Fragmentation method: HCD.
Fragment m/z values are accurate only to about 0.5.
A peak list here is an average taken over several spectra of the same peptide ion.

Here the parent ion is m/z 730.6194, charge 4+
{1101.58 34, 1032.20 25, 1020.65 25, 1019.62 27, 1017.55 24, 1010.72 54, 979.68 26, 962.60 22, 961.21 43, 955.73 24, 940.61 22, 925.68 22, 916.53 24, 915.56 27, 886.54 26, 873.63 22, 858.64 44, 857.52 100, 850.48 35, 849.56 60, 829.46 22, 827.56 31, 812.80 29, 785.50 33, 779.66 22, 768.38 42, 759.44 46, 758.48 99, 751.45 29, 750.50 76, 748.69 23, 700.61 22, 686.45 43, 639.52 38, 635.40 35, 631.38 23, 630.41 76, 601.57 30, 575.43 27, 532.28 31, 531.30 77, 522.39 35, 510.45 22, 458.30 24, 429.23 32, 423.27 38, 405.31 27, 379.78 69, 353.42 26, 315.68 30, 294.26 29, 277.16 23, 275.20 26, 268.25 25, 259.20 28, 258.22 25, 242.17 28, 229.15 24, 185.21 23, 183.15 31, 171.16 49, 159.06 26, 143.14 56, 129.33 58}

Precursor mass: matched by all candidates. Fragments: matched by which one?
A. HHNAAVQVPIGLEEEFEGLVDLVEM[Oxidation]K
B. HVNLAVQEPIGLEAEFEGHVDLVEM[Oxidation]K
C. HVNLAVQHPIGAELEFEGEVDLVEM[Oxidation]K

HHNAAVQVPIGLEEEFEGLVDLVEM[Oxidation]K, labeled A. Compare the matched b and y ions: 22 for A, 10 for B and 10 for C.

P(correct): 99%
Peak identities: 857.52: b8, 758.48: b7, 531.30: b5, 630.41: b6, 750.50: y6, 379.78: b7++, 849.56: y7, 759.44: b7 iso1, 858.64: b8 iso1, 423.27: y3, 635.40: y5, 850.48: y7 iso1, 522.39: y4, 429.23: b8++, 532.28: b5 iso1, 315.68: b6++, 751.45: y6 iso1, 294.26: y2, 405.31: y3-H2O, 1019.62: y9, 886.54: b16++, 979.68: b18++, 275.20: b2, 1032.20: y18++, 631.38: b6 iso1, 748.69: b14++, 277.16: y2-NH3, 962.60: y8, 510.45: y9++